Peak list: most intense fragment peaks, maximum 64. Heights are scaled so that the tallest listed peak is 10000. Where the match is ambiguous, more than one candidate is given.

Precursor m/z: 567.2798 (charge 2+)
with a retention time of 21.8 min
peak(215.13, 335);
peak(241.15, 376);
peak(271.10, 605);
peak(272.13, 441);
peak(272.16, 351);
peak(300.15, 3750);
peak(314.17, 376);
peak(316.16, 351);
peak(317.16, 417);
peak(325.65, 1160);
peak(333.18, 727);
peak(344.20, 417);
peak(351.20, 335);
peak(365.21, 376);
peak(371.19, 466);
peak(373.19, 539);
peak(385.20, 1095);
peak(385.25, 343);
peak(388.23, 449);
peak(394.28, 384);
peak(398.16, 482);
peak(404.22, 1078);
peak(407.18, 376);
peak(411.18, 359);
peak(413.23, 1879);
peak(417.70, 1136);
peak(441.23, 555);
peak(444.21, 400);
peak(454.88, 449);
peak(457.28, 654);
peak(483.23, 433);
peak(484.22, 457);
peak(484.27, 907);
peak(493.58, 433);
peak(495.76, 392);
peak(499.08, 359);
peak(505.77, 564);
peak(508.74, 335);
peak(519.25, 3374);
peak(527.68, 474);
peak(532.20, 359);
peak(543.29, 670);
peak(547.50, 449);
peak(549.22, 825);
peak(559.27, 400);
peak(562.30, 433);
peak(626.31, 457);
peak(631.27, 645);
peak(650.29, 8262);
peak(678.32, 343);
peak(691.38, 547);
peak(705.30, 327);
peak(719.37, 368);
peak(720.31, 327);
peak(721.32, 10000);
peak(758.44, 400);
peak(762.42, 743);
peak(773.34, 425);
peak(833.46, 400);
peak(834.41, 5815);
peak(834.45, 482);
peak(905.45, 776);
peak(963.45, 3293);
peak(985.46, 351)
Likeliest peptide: VAELAMDAASR
Match probability: 99%
Modified residues: none
Chemical formula: C46H80N14O17S
Calculated mass: 1132.5547 Da
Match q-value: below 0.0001
Neutral mass: 1132.545 Da
Interpreted peaks:
333.18	y(3)
404.22	y(4)
519.25	y(5)
650.29	y(6)
325.65	y(6)²⁺
721.32	y(7)
834.41	y(8)
417.70	y(8)²⁺
963.45	y(9)
300.15	b(3)
413.23	b(4)
484.27	b(5)
316.16	y(3)-NH3
508.74	y(10)-H2O²⁺
272.16	a(3)
314.17	int(AEL)
385.20	int(AELA)

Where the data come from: Protein cleavage by trypsin.